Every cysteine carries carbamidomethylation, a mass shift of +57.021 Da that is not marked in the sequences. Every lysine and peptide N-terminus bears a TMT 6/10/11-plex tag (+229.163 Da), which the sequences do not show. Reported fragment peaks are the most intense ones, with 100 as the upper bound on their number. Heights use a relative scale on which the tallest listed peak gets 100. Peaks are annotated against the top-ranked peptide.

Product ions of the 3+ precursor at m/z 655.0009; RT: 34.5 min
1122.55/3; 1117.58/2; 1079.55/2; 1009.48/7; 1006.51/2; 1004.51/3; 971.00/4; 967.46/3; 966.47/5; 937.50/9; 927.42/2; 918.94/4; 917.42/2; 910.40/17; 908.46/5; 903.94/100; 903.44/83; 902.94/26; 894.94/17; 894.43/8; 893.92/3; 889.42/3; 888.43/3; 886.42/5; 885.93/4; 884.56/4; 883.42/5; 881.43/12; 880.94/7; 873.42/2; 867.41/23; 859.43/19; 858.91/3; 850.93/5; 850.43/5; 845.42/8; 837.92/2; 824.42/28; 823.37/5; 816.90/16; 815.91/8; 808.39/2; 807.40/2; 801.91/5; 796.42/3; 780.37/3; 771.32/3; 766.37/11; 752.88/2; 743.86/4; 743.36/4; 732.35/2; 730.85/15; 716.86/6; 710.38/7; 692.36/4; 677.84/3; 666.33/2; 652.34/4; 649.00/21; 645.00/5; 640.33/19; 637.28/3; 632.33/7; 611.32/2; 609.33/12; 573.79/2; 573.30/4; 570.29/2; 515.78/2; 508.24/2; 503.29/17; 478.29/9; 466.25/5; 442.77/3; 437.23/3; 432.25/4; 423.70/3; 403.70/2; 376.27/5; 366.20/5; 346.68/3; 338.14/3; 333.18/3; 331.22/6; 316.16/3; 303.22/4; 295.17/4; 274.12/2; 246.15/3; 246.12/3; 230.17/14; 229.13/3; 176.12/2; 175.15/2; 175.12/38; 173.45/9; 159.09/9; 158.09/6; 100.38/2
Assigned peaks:
175.12,y1
246.15,y2
333.18,y3
432.25,y4
503.29,y5
927.42,y8
570.29,y10^2
677.84,y12^2
743.36,y13^2
816.90,y14^2
331.22,b1
478.29,b2
609.33,b3
710.38,b4
824.42,b5
937.50,b6
158.09,y1-NH3
229.13,y2-NH3
316.16,y3-NH3
637.28,y6-NH3
823.37,y7-NH3
910.40,y8-NH3
1009.48,y9-NH3
1122.55,y10-NH3
808.39,y14-NH3^2
692.36,b4-H2O
807.40,b5-NH3
303.22,a1
796.42,a5
649.00,precursor-H2O^3
159.09,immonium W
230.17,whole tag
743.86,y13^2+i
Putative IDs:
1. TFMTNLVSWEAVSAR and a sodium ion in place of a proton (+21.982 Da), position not fixed by the fragments (confidence 0.90)
Protein match: Superoxide dismutase [Fe] 1, chloroplastic (FSD1, P21276); Species: Arabidopsis thaliana; Observed mass: 1961.981 Da

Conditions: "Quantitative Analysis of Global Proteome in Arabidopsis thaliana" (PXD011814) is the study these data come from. The sample analysed here came from Arabidopsis thaliana. Experimental condition: material: seedling. The enzyme used for digestion was trypsin. Mass spectrometer: Q Exactive. Fragmentation method: HCD.